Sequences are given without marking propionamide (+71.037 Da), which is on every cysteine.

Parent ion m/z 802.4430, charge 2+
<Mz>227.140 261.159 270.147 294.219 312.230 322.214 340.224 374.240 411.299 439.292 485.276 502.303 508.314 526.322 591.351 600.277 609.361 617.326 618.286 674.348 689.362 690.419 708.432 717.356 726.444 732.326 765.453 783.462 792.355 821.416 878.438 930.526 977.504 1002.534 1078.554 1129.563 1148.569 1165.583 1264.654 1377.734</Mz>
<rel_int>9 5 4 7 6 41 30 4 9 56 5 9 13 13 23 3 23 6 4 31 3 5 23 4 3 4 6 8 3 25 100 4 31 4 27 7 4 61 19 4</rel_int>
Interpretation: none found

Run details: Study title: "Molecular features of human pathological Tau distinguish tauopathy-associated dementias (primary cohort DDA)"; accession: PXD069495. The analysed material came from Homo sapiens. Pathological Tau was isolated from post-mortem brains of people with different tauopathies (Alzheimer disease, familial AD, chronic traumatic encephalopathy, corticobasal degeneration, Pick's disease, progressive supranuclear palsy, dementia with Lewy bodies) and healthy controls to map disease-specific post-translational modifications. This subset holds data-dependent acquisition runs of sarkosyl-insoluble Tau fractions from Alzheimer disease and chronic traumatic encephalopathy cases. The sample: material: cerebral cortex; clinical group: chronic traumatic encephalopathy; extract: sarkosyl-insoluble fraction. The peptides result from digestion with trypsin. The data come from timsTOF Pro.